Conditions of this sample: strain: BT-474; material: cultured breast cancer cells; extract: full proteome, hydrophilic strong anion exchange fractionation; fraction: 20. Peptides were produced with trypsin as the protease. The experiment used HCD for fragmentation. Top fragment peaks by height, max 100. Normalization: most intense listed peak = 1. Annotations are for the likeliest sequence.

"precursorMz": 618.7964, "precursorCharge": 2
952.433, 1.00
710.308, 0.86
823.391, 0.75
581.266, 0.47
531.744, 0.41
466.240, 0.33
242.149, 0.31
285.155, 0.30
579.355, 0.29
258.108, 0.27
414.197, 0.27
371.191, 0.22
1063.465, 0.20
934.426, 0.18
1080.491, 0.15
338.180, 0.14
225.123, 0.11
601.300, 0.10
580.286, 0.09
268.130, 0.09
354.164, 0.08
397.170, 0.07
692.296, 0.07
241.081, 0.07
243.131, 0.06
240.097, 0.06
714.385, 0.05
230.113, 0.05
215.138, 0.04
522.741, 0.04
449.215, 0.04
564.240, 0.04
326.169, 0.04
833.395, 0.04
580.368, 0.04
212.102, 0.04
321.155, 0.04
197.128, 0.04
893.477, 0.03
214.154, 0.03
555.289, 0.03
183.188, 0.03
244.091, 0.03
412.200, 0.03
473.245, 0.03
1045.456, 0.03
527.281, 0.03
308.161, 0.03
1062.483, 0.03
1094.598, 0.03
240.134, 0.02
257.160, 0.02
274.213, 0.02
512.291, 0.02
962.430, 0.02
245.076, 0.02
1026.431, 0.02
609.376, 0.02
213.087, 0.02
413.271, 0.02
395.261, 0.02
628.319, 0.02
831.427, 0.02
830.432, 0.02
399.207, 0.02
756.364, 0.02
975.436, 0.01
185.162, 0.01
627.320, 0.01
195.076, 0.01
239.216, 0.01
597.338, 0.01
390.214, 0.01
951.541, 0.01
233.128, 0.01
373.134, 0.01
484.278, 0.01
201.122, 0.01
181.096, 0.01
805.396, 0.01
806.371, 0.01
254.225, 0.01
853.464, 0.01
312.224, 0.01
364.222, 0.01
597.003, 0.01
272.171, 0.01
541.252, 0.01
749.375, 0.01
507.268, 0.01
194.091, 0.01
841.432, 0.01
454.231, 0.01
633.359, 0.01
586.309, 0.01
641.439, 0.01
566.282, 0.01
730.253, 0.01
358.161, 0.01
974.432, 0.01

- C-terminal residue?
  Arginine, R.

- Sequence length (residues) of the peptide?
  9 residues in total.

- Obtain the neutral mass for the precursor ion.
  1235.578 Da, which is the difference m/z − 1.00728 multiplied by 2.

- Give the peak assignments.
  215.138	int(EL-CO)
225.123	int(EL-H2O)
230.113	int(QE-CO)
240.097	int(QE-H2O)
243.131	int(EL)
244.091	int(DQ)
245.076	int(ED)
257.160	a2+
258.108	int(QE)
268.130	b2-NH3+
285.155	b2+
321.155	y2-NH3+
338.180	y2+
358.161	int(LED)
371.191	int(QEL)
373.134	int(EDQ)
397.170	b3-NH3+
412.200	y6++
414.197	b3+
449.215	y3-NH3+
466.240	y3+
527.281	b4+
531.744	y8-H2O++
564.240	y4-NH3+
581.266	y4+
692.296	y5-H2O+
710.308	y5+
806.371	y6-NH3+
823.391	y6+
934.426	y7-H2O+
952.433	y7+
1063.465	y8-NH3+
1080.491	y8+

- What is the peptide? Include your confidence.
    [+43.0058]-LQELEDQYR (confidence 99%)

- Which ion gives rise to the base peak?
  m/z 952.433, ion y7+, the last 7 residues (ELEDQYR), charge 1+.

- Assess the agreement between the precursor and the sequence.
  m/z calculated: 618.7964. Resulting error: 0.0 ppm.